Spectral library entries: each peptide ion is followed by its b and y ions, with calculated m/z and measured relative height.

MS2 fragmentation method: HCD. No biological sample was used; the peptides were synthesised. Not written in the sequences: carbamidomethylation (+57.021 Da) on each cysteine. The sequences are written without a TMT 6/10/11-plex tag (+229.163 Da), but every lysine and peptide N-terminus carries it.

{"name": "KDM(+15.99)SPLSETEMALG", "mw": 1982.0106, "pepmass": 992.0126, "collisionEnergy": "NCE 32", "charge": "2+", "peaks": [[189.123, 50, "y2"], [260.160, 10, "y3"], [587.428, 80, "b1"], [617.349, 70, "b7^2"], [681.871, 200, "b8^2"], [702.455, 160, "b2"], [732.394, 240, "b9^2"], [796.916, 1000, "b10^2"], [862.436, 660, "b11^2"], [897.955, 530, "b12^2"], [954.497, 90, "b13^2"], [1146.659, 20, "b6"], [1233.691, 10, "b7"], [1362.734, 10, "b8"]]}

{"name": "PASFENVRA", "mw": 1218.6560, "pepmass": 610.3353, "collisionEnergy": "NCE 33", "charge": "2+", "peaks": [[246.156, 77, "y2"], [345.224, 90, "y3"], [459.267, 449, "y4"], [485.292, 321, "b3"], [565.811, 1000, "b8^2"], [588.310, 77, "y5"], [632.361, 449, "b4"], [735.378, 90, "y6"], [761.403, 539, "b5"], [875.446, 372, "b6"], [974.514, 154, "b7"]]}

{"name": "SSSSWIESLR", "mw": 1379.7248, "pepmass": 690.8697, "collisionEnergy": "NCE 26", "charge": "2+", "peaks": [[175.119, 730, "y1"], [317.202, 320, "b1"], [375.235, 950, "y3"], [404.234, 120, "b2"], [491.266, 120, "b3"], [578.298, 210, "b4"], [764.378, 480, "b5"], [877.462, 450, "b6"], [890.473, 110, "y7"], [977.505, 140, "y8"], [1006.504, 1000, "b7"], [1064.537, 390, "y9"], [1093.536, 390, "b8"], [1206.620, 390, "b9"]]}

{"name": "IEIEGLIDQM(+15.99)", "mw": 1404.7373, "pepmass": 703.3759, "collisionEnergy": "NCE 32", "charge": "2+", "peaks": [[166.053, 290, "y1"], [294.112, 70, "y2"], [343.254, 50, "b1"], [409.139, 120, "y3"], [472.297, 100, "b2"], [522.223, 30, "y4"], [585.381, 110, "b3"], [714.424, 180, "b4"], [771.445, 530, "b5"], [884.529, 1000, "b6"], [997.613, 410, "b7"], [1112.640, 380, "b8"], [1240.699, 90, "b9"]]}

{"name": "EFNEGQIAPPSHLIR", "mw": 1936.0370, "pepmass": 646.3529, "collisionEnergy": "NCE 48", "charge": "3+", "peaks": [[175.119, 250, "y1"], [269.677, 120, "y4^2"], [288.203, 80, "y2"], [313.193, 60, "y5^2"], [359.213, 1000, "b1"], [361.719, 70, "y6^2"], [401.287, 120, "y3"], [410.245, 40, "y7^2"], [506.281, 590, "b2"], [538.346, 100, "y4"], [620.324, 820, "b3"], [625.378, 160, "y5"], [722.431, 430, "y6"], [749.367, 470, "b4"], [806.388, 500, "b5"], [819.484, 550, "y7"], [890.521, 150, "y8"], [934.447, 380, "b6"], [1003.605, 50, "y9"]]}

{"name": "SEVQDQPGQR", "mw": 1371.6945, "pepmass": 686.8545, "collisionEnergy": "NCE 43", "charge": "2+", "peaks": [[175.119, 480, "y1"], [303.178, 50, "y2"], [317.202, 190, "b1"], [360.199, 80, "y3"], [446.245, 570, "b2"], [457.252, 450, "y4"], [545.313, 310, "b3"], [585.310, 1000, "y5"], [673.372, 290, "b4"], [700.337, 80, "y6"], [788.399, 870, "b5"], [828.396, 70, "y7"], [916.457, 300, "b6"], [927.464, 130, "y8"], [1056.507, 50, "y9"]]}

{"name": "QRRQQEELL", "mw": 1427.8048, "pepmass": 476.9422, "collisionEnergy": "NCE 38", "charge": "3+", "peaks": [[132.102, 348, "y1"], [245.186, 79, "y2"], [257.669, 22, "b2^2"], [335.719, 56, "b3^2"], [399.748, 101, "b4^2"], [463.778, 45, "b5^2"], [528.299, 292, "b6^2"], [592.820, 1000, "b7^2"], [649.362, 135, "b8^2"]]}